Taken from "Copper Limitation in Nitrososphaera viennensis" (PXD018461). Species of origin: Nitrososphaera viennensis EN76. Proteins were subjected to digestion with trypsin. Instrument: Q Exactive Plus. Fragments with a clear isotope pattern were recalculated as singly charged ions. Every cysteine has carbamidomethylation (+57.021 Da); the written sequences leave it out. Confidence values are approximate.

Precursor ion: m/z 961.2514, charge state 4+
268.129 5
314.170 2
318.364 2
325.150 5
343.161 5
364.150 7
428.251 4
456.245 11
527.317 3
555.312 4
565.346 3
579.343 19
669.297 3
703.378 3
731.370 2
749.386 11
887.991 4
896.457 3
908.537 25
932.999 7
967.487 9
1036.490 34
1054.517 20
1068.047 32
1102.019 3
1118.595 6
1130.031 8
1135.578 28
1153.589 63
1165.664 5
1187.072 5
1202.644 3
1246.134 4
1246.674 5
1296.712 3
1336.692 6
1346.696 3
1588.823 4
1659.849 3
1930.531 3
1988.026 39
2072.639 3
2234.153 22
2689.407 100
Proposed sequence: KVASFDTFASVPTSGLVFGSALAYEMEKPFVYVRK
Confidence: probable
Modified residues: none
Formula: C180H273N41O50S
Error: -0.9 ppm
Explained intensity: 84%
Backbone bonds with an ion: 16 of 34
Order taken from the database: K1-T7, P12-T13, G15-L16, G19-L22, Y24-E25, E27-K28, P29-V31, Y32-K35
Explained peaks:
  565.346 y_4+
  908.537 y_7+
  1165.664 y_9+
  1296.712 y_10+
  1588.823 y_12+
  1659.849 y_13+
  1988.026 y_17+
  1068.047 y_18++
  2234.153 y_19+
  1202.644 y_21++
  1246.134 y_22++
  2689.407 y_24+
  749.386 b_7+
  896.457 b_8+
  967.487 b_9+
  1054.517 b_10+
  1153.589 b_11+
  1336.692 y_24-NH3++
  731.370 b_7-H2O+
  1036.490 b_10-H2O+
  1135.578 b_11-H2O+
  1118.595 b_23-H2O++
  343.161 internal-PTSG
  364.150 internal-FDT
  456.245 internal-PTSGL
  555.312 internal-PTSGLV